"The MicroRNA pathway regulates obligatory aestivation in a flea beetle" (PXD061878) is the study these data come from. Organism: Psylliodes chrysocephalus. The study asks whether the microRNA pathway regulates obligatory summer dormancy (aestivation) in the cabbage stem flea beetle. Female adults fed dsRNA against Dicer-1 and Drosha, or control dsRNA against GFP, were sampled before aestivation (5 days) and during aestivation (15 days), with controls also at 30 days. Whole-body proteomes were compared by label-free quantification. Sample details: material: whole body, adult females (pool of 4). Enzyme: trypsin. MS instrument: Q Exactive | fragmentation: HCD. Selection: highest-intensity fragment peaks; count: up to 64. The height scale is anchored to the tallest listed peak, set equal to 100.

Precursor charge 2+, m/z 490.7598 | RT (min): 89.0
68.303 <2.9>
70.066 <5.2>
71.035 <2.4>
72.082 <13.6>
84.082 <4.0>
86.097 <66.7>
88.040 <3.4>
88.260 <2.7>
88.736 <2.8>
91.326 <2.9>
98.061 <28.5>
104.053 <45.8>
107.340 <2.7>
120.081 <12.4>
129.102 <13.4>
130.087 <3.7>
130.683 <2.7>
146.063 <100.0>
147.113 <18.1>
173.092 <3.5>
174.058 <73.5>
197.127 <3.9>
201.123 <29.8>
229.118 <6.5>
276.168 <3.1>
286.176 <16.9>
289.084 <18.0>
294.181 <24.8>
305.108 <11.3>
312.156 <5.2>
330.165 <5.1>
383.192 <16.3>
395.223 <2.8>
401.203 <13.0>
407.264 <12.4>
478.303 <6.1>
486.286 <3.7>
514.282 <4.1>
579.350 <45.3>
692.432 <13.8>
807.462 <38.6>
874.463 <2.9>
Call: [Acetyl]-MDITALFK - 99%
Mods: acetylation on the N-terminus
Formula: C45H73N9O13S
Monoisotopic mass: 979.5049 Da
Error: +0.2 ppm
Explained intensity: 84%
Bond coverage: 7 of 7
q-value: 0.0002
Protein: Syntaxin-18 (PSYICH_LOCUS13801, A0A9P0D722)
Position in protein: 1-8
Taxon: Psylliodes chrysocephalus
Neutral mass: 979.505 Da
Residues the ladder does not order: none
Annotated peaks: 147.113: y_1, 294.181: y_2, 407.264: y_3, 478.303: y_4, 579.350: y_5, 692.432: y_6, 807.462: y_7, 174.058: b_1, 289.084: b_2, 129.102: y_1-H2O, 130.087: y_1-NH3, 276.168: y_2-H2O, 146.063: a_1, 173.092: internal TA, 201.123: internal DI-CO, 229.118: internal DI, 286.176: internal ITA, 312.156: internal DIT-H2O, 330.165: internal DIT, 401.203: internal DITA, 84.082: immonium K-NH3, 86.097: immonium L/I, 88.040: immonium D, 104.053: immonium M, 120.081: immonium F